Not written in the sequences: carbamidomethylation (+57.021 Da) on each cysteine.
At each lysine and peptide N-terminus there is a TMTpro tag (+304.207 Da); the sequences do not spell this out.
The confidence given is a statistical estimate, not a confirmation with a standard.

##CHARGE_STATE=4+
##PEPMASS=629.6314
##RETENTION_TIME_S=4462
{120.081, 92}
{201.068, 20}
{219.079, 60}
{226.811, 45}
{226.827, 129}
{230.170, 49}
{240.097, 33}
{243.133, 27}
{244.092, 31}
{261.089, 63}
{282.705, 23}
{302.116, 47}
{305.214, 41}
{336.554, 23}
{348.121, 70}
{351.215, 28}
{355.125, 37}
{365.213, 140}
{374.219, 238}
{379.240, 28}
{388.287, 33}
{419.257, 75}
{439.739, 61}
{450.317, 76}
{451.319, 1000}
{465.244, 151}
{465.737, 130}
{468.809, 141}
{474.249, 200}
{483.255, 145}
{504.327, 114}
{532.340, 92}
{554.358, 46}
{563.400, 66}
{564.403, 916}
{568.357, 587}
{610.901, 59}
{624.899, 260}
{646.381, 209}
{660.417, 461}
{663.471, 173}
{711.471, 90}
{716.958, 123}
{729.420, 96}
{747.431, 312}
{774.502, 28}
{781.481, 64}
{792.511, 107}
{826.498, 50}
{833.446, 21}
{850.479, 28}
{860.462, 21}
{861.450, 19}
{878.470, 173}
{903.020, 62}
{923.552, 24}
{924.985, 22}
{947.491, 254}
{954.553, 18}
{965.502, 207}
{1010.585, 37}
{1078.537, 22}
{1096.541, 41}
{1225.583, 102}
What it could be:
* KAQAQIALEQDFIK (secure)
Formula: C96[13C]21H194N22[15N]6O31; Calculated monoisotopic mass: 2514.4991 Da; Error: -1.1 ppm; Explained intensity: 50%; Protein: Metallopeptidase (Bd3547, Q6MHJ4); Taxon: Bdellovibrio bacteriovorus; Stretches of unproven order: K1-Q3
What each peak is: 120.081: immonium F; 243.133: internal LE; 244.092: internal QD; 282.705: y(2)++; 305.214: cleaved tag; 451.319: y(1)+; 468.809: b(3)++; 504.327: b(4)++; 564.403: y(2)+; 568.357: b(5)++; 624.899: b(6)++; 660.417: b(7)++; 711.471: y(3)+; 716.958: b(8)++; 781.481: b(9)++; 826.498: y(4)+; 903.020: b(11)++; 954.553: y(5)+
Probable co-eluting peptide: NLNTMSMEVIK, 3+, precursor 630.02. Ions: 532.340: b(2)+; 646.381: b(3)+; 663.471: y(3)+; 747.431: b(4)+; 792.511: y(4)+; 878.470: b(5)+; 923.552: y(5)+; 965.502: b(6)+; 1010.585: y(6)+; 1096.541: b(7)+; 1225.583: b(8)+

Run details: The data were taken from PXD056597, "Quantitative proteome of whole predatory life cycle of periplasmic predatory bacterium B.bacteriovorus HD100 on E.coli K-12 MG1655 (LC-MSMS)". The sample derives from Bdellovibrio bacteriovorus HD100. The sample: strain: HD100 and K-12 MG1655; material: cell pellet; genotype: wild type; medium: Ca/HEPES buffer. Proteolysis: trypsin. The experiment used Orbitrap Fusion Lumos as its mass spectrometer.